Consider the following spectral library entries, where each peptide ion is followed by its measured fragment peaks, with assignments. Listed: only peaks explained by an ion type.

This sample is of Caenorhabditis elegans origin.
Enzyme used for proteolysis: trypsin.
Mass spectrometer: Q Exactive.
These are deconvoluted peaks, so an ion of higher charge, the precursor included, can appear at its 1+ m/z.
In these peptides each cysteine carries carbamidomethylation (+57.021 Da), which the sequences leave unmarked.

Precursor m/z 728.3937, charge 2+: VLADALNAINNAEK
	147.112 ... 42 y1
	185.129 ... 7 int. LA
	185.165 ... 100 a2
	213.160 ... 83 b2
	258.107 ... 13 int. ADA
	258.145 ... 9 y2-H2O
	284.196 ... 9 b3
	299.171 ... 8 int. ALN
	371.192 ... 9 y7-H2O++
	575.277 ... 28 y5
	688.356 ... 18 y6
	759.395 ... 18 y7
	873.437 ... 82 y8
	986.521 ... 30 y9
	1057.560 ... 15 y10
	1172.592 ... 12 y11
	1243.622 ... 43 y12
Assignment confidence: 99%